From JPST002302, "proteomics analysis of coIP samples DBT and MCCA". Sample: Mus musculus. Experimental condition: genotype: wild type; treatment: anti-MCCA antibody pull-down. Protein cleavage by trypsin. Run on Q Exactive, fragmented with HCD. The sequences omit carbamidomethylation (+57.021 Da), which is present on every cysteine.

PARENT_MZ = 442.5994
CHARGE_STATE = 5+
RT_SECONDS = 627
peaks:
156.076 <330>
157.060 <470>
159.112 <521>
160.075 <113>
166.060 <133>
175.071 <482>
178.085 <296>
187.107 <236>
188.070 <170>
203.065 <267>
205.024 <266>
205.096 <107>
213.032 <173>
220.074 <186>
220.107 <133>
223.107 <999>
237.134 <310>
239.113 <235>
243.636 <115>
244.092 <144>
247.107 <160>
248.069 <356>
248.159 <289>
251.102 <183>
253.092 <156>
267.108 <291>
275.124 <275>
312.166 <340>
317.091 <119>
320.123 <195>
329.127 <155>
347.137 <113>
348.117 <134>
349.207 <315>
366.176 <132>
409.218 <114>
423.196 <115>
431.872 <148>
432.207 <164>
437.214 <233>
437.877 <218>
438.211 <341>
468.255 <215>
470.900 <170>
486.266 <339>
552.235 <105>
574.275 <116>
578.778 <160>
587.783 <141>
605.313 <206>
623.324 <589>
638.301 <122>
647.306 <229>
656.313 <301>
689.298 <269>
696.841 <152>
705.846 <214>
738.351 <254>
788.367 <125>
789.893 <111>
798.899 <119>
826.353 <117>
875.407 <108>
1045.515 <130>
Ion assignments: y(2) +TK at 248.159, y(3) +T at 349.207, y(4) +H at 486.266, y(4)(2+) at 243.636, y(5) +H at 623.324, y(5)(2+) at 312.166, y(6) +N(deam) at 738.351, y(7) +H at 875.407, y(7)(2+) at 438.211, y(9) +GL at 1045.515, y(10)(2+) +E at 587.783, y(11)(2+) +H at 656.313, y(11)(3+) at 437.877, y(12)(2+) +V at 705.846, y(12)(3+) at 470.900, y(14)(2+) +SV at 798.899, b(2) +N(deam)S at 203.065, y(4)-18 at 468.255, y(5)-18 at 605.313, y(10)-18(2+) at 578.778, y(11)-18(2+) at 647.306, y(12)-18(2+) at 696.841, y(14)-18(2+) at 789.893, b(3)-18 at 348.117, a(2) at 175.071, SV-28 internal at 159.112, SV internal at 187.107, SC-28 internal at 220.074, SY-28 internal at 223.107, VH internal at 237.134, HT internal at 239.113, SC internal at 248.069, SY internal at 251.102, HN(deam) internal at 253.092, HE internal at 267.108, HH internal at 275.124, CSV-18 internal at 329.127, CSV internal at 347.137, VHE internal at 366.176, VHEG internal at 423.196, HEGL internal at 437.214
Proposed peptide: N(deam)SYSCSVVHEGLHN(deam)HHTTK
Conf.: probable
Chemical formula: C92H137N29O33S
Bond coverage: 12 of 18
Precursor neutral mass: 2207.961 Da